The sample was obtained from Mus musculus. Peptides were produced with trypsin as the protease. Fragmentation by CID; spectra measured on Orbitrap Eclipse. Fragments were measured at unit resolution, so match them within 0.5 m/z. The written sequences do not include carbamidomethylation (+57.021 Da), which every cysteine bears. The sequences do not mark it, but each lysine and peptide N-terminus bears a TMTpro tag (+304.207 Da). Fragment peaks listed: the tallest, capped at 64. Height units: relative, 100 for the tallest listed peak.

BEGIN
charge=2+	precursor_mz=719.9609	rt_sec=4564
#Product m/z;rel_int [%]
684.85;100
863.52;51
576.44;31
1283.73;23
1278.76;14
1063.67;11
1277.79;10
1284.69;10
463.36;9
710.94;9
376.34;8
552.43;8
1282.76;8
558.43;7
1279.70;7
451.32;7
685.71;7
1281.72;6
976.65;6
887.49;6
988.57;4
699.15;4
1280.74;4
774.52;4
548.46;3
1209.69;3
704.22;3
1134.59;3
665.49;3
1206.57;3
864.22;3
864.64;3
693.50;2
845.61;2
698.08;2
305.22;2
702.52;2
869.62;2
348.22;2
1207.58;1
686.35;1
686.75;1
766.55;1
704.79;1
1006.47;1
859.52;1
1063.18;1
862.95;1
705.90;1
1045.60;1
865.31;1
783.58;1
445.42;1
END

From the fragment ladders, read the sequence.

Precursor neutral mass is 1437.907 Da (m/z 719.9609, charge state 2+).

y series from the C-terminal end, starting value H2O + H+ (19.018):
y1 451.32: +432.30 = K(+304.21)
y2 552.43: +101.11 = T
y3 665.49: +113.06 = L/I
y5 863.52: +198.03 = perhaps P + T, or V + V (order unknown)
y6 976.65: +113.13 = L/I
y7 1063.67: +87.02 = S
Taking the last y ion from MH+ leaves 375.24 = A with the terminal +304.21

b series, read from the N-terminus, beginning at a proton (1.007):
b1 376.34: +375.33 = A with the terminal +304.21
b2 463.36: +87.02 = S
b3 576.44: +113.08 = L/I
b5 774.52: +198.08 = perhaps P + T, or V + V (order unknown)
b6 887.49: +112.97 = L/I
b7 988.57: +101.08 = T
Step from the last b ion to MH+ less water: 432.33 = K(+304.21)

These singly charged ions give only part of the sequence: ASL[gap 198.08]LTK. I and L are not distinguished.

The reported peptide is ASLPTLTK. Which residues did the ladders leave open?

PT accounts for the 198.08 gap (calc. 198.100).
Whole peptide: calculated 1437.905 Da, measured 1437.907.

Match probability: 0.99
Assigned peaks: a1 (348.22), b1 (376.34), y1 (451.32), b2 (463.36), a3 (548.46), y2 (552.43), b3-H2O (558.43), b3 (576.44), y3 (665.49), precursor-H2O++ (710.94), b5 (774.52), y5-H2O (845.61), y5 (863.52), b6 (887.49), y6 (976.65), b7 (988.57), y7 (1063.67)